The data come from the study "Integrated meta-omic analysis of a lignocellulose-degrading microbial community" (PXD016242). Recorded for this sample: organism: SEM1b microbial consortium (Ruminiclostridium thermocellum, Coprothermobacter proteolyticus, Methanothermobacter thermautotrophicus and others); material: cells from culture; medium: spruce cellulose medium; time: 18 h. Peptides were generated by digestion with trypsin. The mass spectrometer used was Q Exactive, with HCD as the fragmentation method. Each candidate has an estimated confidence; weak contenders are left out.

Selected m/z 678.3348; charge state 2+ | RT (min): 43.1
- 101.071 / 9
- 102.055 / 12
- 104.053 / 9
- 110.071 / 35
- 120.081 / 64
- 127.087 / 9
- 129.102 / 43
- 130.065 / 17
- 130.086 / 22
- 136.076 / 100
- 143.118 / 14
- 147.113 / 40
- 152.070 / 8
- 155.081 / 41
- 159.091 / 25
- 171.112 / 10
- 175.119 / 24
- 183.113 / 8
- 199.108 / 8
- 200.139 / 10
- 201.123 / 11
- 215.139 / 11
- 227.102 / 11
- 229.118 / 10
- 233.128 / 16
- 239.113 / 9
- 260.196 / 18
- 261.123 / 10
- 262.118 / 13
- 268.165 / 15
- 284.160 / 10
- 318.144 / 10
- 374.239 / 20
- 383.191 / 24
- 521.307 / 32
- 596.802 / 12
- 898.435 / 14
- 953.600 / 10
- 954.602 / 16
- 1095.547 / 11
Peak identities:
- y1, 147.113
- y2, 260.196
- y3, 374.239
- y4, 521.307
- y9, 1095.547
- y10^2, 596.802
- b2, 261.123
- b3, 318.144
- y1-H2O, 129.102
- y1-NH3, 130.086
- a2, 233.128
- int(PG-CO), 127.087
- int(GL-CO), 143.118
- int(PG), 155.081
- int(GL), 171.112
- int(LD-CO), 201.123
- int(LD), 229.118
- int(FN), 262.118
- int(PGL), 268.165
- int(PGLD), 383.191
- imm F, 120.081
- imm Y, 136.076
- imm W, 159.091
Best candidate: YPGLDAW[Dioxidation]FNLK
Confidence in the match: probable
Alternatives: n/a
Modified residues: dioxidation on W7
Matched intensity: 72%
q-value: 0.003
Species: Acetivibrio thermocellus
Precursor neutral mass: 1354.655 Da